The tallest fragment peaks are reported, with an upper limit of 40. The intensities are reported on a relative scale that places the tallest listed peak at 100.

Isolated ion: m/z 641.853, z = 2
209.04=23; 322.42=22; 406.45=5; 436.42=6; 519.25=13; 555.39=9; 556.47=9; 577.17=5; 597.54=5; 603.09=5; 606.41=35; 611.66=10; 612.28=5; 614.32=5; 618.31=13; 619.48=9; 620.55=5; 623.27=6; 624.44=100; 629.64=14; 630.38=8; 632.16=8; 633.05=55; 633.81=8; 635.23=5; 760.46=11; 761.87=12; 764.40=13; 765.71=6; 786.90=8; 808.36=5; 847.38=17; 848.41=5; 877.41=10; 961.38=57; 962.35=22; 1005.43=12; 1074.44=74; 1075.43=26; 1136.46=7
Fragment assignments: 209.04 -> b2; 436.42 -> b4; 519.25 -> y4; 606.41 -> y10(2+); 618.31 -> b6-H2O; 630.38 -> y5-NH3; 633.05 -> p-H2O(2+); 760.46 -> y6; 764.40 -> b7; 847.38 -> y7; 848.41 -> y7 isotope; 877.41 -> b8; 961.38 -> y8; 962.35 -> y8 isotope; 1005.43 -> b9; 1074.44 -> y9; 1075.43 -> y9 isotope; 1136.46 -> b10
Best hit: AHLNSIQLQMK
Conf.: 0.99
Modifications: none
Chemical formula: C55H95N17O16S
Calculated monoisotopic mass: 1281.6863 Da
Intensity explained: 60%
Cleavages seen: 9 of 10
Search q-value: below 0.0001
Measured neutral mass: 1281.691 Da
Order not shown by the fragments: I6-Q7

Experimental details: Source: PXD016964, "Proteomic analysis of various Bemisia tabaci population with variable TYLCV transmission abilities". The specimen is from Bemisia tabaci. Adults ground in liquid nitrogen, TCA-acetone precipitation, urea solubilisation, DTT reduction, MMTS blocking, trypsin digestion, SPE desalting; nanoLC C18 on LTQ Orbitrap Velos, top-10 DDA, triplicate injections with blanks. Enzyme used for proteolysis: trypsin. The data come from LTQ Orbitrap Velos. Low-resolution MS/MS; allow 0.5 m/z on fragment masses.